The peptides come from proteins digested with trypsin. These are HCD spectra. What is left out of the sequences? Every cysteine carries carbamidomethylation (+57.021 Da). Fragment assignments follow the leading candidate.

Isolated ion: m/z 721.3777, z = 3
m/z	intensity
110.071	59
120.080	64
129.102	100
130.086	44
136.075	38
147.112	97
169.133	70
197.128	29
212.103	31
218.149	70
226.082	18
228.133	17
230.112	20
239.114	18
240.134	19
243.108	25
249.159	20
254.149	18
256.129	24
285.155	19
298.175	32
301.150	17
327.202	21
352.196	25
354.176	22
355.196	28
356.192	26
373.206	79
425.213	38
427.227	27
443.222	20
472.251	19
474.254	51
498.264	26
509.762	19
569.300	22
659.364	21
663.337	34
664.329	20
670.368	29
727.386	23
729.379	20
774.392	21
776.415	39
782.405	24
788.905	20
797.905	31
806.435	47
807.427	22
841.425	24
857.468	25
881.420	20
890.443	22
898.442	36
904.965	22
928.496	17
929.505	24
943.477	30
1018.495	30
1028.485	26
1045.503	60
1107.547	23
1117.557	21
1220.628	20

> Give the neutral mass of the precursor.
M = (m/z − 1.00728) × 3 = 2161.111 Da.

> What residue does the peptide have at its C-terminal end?
Lysine (K)

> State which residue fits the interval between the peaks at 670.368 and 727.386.
Peak-to-peak difference 57.018; matches glycine (G), residue mass 57.021.

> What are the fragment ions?
147.112 is y1 +K, 373.206 is y3 +PE, 474.254 is y4 +T, 670.368 is y6 +PV, 727.386 is y7 +G, 841.425 is y8 +N, 663.337 is b5, 776.415 is b6 +I, 509.762 is b8²⁺ +NQ, 129.102 is y1-H2O, 130.086 is y1-NH3, 355.196 is y3-H2O, 881.420 is y9-NH3, 1028.485 is y10-NH3, 254.149 is int(GPV), 298.175 is int(PVT), 356.192 is int(INQ), 120.080 is immonium F, 136.075 is immonium Y

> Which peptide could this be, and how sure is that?
1. KLYEEINQVFGNGPVTPEK	99%

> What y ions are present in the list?
y1, y3, y4, y6, y7 and y8.